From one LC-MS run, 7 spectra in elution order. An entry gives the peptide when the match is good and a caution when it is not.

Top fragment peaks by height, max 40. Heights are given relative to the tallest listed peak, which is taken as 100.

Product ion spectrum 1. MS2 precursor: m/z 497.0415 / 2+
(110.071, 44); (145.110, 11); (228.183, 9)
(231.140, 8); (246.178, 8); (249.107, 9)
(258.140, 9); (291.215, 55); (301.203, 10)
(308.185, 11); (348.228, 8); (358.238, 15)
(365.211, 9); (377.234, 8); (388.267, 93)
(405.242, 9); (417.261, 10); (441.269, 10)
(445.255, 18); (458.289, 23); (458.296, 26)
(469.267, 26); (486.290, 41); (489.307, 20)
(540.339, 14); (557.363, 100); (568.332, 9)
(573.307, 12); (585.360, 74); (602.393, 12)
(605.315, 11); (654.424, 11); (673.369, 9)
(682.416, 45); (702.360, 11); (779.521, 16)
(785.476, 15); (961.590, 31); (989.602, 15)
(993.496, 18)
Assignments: nothing assigned
Hits: no reliable match

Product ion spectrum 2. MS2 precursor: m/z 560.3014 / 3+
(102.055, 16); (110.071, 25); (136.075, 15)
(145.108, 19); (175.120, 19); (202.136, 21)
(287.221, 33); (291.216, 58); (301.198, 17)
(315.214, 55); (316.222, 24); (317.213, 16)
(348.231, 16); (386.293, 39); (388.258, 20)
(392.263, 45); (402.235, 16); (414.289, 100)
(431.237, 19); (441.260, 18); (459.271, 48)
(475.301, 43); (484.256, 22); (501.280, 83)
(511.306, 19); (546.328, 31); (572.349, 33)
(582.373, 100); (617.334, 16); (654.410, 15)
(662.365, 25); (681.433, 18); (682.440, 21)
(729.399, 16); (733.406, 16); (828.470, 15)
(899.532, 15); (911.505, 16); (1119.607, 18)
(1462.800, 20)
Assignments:
* 175.12 = y(1) +R
* 501.28 = y(4) +PQT
* 729.40 = y(6) +ID
* 459.27 = b(3) +(itraq4)-VSQ
* 572.35 = b(4) +I
* 484.26 = y(4)-NH3
* 441.26 = b(3)-H2O
* 136.08 = immonium Y
* 145.11 = intact tag
Hits:
  (itraq4)-VSQIYSQIDPQTR | 85%

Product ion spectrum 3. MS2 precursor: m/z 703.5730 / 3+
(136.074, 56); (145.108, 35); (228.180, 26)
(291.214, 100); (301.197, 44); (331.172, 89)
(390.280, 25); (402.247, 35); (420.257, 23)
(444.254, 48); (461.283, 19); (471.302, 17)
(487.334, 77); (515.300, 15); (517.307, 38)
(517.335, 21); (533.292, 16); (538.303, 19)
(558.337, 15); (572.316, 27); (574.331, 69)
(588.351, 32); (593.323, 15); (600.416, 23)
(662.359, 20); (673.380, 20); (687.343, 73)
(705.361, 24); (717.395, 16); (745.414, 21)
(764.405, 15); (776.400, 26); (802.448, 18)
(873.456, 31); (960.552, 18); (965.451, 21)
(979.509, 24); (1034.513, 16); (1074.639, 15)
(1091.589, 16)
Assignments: nothing assigned
Hits: unidentified

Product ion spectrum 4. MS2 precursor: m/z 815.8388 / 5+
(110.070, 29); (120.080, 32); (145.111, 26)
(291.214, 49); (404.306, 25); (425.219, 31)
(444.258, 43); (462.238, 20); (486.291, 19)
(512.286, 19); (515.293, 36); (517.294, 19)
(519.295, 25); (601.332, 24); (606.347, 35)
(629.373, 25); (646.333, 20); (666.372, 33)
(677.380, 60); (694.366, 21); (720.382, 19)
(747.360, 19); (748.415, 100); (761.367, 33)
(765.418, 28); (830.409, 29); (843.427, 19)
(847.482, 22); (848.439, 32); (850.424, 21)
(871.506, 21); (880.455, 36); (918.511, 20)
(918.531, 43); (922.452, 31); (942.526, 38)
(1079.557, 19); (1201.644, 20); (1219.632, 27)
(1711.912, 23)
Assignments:
* 444.26 = y(9)^2+
* 519.30 = b(3) +(itraq4)-VFQ
* 922.45 = b(14)-H2O^2+
* 1201.64 = b(19)-H2O^2+
* 110.07 = immonium H
* 120.08 = immonium F
* 145.11 = intact tag
Hits:
  (itraq4)-VFQQPHYLENFVQSIFNAIPDRAGK(itraq4)TLVLGGDGR | 40%

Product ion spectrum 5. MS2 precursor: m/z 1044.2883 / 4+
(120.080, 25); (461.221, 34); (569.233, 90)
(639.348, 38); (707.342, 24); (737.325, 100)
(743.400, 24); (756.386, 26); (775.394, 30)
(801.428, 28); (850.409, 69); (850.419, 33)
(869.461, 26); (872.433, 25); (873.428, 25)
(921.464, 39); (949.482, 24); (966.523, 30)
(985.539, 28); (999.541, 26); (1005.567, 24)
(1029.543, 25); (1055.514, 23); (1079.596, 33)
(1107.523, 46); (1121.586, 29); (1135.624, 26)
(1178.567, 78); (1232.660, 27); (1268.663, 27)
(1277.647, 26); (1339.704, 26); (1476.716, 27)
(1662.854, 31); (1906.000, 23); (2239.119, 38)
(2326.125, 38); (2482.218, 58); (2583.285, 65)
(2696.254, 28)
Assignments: nothing assigned
Hits: no peptide assigned

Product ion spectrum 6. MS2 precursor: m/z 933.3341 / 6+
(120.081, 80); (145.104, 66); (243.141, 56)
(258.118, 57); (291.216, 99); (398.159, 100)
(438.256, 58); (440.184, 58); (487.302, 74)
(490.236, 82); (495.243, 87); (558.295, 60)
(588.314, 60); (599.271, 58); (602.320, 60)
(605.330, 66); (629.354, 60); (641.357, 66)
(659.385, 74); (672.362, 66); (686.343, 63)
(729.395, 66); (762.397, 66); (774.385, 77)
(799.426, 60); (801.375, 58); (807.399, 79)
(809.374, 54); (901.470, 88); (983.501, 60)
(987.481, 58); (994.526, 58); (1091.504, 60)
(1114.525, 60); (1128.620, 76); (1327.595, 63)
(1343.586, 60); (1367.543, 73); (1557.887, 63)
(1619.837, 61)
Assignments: nothing assigned
Hits: no reliable match

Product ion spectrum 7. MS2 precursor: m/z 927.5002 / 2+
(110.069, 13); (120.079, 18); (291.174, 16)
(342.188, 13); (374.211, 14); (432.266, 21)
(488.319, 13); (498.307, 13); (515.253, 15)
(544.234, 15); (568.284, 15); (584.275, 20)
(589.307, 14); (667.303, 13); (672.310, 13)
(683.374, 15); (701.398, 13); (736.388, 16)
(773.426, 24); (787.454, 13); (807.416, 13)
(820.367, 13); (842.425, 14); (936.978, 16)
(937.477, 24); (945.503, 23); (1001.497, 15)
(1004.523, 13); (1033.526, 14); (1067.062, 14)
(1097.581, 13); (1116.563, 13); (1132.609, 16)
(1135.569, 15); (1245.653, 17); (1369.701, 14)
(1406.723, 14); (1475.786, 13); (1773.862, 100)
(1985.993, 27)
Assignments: nothing assigned
Hits: no confident match

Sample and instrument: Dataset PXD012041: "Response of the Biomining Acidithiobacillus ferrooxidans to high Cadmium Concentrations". Source organism: Acidithiobacillus ferrooxidans ATCC 53993. The study asks how the biomining acidophile Acidithiobacillus ferrooxidans ATCC 53993 copes with high cadmium concentrations. Cells grown without cadmium, cells adapted to 100 mM CdSO4 and cells given a 60 min shock in 75 mM CdSO4 were compared by iTRAQ 4-plex quantitative proteomics. The three labelled samples were pooled into one mix, which was injected three times as technical replicates. Experimental condition: strain: ATCC 53993; material: cells; itraq mix: control (114), adapted to 100 mM CdSO4 (115), 60 min shock in 75 mM CdSO4 (116). Protease used: trypsin. Instrument of acquisition: TripleTOF 5600.